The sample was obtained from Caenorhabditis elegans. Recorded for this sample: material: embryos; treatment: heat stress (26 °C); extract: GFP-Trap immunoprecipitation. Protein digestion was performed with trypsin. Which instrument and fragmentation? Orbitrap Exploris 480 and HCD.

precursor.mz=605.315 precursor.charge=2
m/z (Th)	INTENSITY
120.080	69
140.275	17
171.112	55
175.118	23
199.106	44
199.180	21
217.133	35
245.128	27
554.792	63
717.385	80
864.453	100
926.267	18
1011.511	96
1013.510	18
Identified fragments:
m/z 175.118: y(1)
m/z 717.385: y(6)
m/z 864.453: y(7)
m/z 1011.511: y(8)
m/z 554.792: y(9) 2+
m/z 199.106: b(2)
m/z 171.112: a(2)
m/z 217.133: int(PF-CO)
m/z 245.128: int(PF)
m/z 120.080: imm(F)
ID: TPFFNEIVSR (99%)
PTMs: none
Intensity explained: 89%
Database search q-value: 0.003
From protein: ANK_REP_REGION domain-containing protein (CELE_F22G12.4, O45398)
Precursor neutral mass: 1208.615 Da
Residues whose order the peaks leave open: N5-S9